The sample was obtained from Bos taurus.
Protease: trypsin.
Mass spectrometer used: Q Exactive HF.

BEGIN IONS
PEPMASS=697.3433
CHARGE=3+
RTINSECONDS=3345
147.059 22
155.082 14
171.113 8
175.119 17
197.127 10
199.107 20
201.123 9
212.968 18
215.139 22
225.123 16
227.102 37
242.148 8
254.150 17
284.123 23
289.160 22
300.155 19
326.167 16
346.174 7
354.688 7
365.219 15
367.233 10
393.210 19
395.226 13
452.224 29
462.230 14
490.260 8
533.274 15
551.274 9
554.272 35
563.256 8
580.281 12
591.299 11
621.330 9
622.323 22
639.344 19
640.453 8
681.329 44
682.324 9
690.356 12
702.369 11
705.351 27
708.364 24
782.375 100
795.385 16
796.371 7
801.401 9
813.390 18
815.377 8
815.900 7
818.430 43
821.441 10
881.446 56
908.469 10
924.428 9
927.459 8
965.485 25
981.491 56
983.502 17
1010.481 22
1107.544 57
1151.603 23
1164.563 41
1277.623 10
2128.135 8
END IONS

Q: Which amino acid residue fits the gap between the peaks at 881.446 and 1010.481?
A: The spacing of 129.035 matches glutamate (E), whose residue mass is 129.043.

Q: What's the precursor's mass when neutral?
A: Mass (neutral) 2089.008 Da, computed as (m/z − 1.00728) × 3.

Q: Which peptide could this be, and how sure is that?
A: {"QPALSAAC[Propionamide]LGPEVTTQYGGR": "90%"}

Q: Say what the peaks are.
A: 155.082 = int(GP); 171.113 = int(LG); 175.119 = y1+; 199.107 = int(PE-CO); 201.123 = int(LS); 227.102 = int(PE); 284.123 = int(GPE); 289.160 = y3+; 393.210 = b4-NH3+; 452.224 = y4+; 551.274 = b6-NH3+; 554.272 = y10++; 563.256 = y5-NH3+; 580.281 = y5+; 621.330 = b7-H2O+; 622.323 = b7-NH3+; 639.344 = b7+; 681.329 = y6+; 782.375 = y7+; 795.385 = b8-H2O+; 796.371 = b8-NH3+; 813.390 = b8+; 881.446 = y8+; 908.469 = b9-H2O+; 965.485 = b10-H2O+; 981.491 = y19++; 983.502 = b10+; 1010.481 = y9+; 1107.544 = y10+; 1164.563 = y11+
Probably co-isolated: ELGLYLNTSGQAK/2 at m/z 697.37, with 300.155 = b3+; 490.260 = y5+; 705.351 = y7+; 818.430 = y8+; 1151.603 = y11+